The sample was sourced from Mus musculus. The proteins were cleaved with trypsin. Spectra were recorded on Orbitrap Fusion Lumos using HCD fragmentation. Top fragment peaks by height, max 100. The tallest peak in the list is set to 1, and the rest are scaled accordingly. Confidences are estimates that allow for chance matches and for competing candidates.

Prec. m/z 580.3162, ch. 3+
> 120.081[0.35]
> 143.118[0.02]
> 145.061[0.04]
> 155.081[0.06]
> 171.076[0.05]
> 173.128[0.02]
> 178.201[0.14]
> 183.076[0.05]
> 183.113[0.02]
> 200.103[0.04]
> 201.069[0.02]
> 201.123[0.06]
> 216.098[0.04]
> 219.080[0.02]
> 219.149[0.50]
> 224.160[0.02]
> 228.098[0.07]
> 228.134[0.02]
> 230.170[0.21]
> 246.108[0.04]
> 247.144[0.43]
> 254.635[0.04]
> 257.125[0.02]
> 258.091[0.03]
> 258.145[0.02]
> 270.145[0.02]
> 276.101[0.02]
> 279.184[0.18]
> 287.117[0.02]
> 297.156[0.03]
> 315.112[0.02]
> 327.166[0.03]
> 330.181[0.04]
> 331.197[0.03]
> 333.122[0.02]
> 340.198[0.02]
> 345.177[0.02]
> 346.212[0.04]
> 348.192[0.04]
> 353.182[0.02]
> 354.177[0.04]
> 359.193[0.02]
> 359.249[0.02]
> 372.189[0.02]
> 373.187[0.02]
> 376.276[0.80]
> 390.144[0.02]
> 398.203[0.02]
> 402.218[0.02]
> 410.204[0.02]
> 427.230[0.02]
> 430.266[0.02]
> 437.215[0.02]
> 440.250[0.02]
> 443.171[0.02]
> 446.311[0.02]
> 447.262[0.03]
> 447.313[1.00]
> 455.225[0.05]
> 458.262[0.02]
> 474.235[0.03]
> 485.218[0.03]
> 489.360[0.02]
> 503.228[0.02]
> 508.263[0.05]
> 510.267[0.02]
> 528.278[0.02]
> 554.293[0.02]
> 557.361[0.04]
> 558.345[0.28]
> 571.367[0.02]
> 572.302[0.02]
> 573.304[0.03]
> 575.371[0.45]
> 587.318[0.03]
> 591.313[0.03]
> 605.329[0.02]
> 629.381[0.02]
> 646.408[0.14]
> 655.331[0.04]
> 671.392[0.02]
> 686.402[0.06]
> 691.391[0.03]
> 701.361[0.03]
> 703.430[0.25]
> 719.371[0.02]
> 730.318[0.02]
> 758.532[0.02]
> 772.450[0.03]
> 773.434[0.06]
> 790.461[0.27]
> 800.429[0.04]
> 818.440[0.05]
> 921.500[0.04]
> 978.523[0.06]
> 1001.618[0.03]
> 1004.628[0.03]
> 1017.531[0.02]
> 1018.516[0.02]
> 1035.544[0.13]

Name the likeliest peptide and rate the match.
1. VFVTSGLGGMSGAQAK[TMT6plex] 0.99

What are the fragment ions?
{"120.081": "imm. F", "145.061": "SG internal", "173.128": "VT-CO internal", "183.113": "VT-H2O internal", "200.103": "AQ internal", "201.069": "MS-H2O internal", "201.123": "VT internal", "216.098": "SGA internal", "219.080": "MS internal", "219.149": "a2", "224.160": "y2²⁺", "228.098": "TSG-H2O internal", "228.134": "GLG internal", "230.170": "intact tag", "246.108": "TSG internal", "247.144": "b2", "257.125": "GAQ internal", "258.091": "GMS-H2O internal", "258.145": "SGL internal", "276.101": "GMS internal", "330.181": "FVT-H2O internal", "333.122": "GGMS internal", "345.177": "VTSG internal", "346.212": "b3", "348.192": "FVT internal", "359.193": "TSGL internal", "359.249": "y1-NH3", "376.276": "y1", "447.262": "b4", "447.313": "y2", "557.361": "y3-H2O", "558.345": "y3-NH3", "573.304": "b6-H2O", "575.371": "y3", "591.313": "b6", "629.381": "y4-NH3", "646.408": "y4", "686.402": "y5-NH3", "703.430": "y5", "772.450": "y6-H2O", "773.434": "y6-NH3", "790.461": "y6", "800.429": "b9-H2O", "818.440": "b9", "921.500": "y7", "978.523": "y8", "1017.531": "y9-H2O", "1035.544": "y9"}

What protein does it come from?
Urocanate hydratase (Uroc1, Q8VC12), residues 243 to 258.